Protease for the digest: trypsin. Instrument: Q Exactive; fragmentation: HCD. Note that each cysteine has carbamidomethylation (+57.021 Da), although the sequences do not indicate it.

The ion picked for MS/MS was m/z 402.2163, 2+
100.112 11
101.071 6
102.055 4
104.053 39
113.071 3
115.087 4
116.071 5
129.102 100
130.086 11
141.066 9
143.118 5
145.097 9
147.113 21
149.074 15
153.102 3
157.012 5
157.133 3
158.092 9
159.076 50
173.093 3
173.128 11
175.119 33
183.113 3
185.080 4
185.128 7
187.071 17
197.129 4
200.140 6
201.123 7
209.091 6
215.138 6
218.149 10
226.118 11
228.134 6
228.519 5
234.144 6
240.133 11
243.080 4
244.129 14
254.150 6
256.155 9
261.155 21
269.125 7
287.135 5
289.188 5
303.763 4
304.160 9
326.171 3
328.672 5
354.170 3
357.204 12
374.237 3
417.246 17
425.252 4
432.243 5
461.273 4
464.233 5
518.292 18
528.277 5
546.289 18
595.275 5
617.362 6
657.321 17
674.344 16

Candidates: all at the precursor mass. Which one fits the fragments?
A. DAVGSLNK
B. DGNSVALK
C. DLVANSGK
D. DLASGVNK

(A)
The number of matched b and y ions is 8 for A, 2 for B, 2 for C and 4 for D.

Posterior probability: 99%
Assignments:
mz,ion
147.113,y1
261.155,y2
374.237,y3
461.273,y4
518.292,y5
617.362,y6
187.071,b2
657.321,b7
129.102,y1-18
130.086,y1-17
244.129,y2-17
159.076,a2
228.134,int(AVG)